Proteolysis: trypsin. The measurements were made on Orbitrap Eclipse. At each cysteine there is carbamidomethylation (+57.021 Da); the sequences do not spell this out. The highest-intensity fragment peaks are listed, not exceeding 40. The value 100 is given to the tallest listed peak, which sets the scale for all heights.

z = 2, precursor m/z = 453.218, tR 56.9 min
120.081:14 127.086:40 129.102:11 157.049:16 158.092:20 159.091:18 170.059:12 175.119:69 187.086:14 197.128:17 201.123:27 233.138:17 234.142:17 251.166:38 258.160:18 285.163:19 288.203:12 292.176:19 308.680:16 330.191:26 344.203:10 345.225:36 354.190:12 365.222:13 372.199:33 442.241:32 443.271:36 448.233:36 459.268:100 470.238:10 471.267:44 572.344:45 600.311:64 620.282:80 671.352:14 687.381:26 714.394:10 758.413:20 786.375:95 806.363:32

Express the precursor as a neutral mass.
904.421 Da, which is the difference m/z − 1.00728 multiplied by 2.

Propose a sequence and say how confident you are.
  VWGDLCR	0.95

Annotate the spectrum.
  175.119 y1
  448.233 y3
  620.282 y5
  806.363 y6
  158.092 y1-NH3
  258.160 a2
  159.091 imm(W)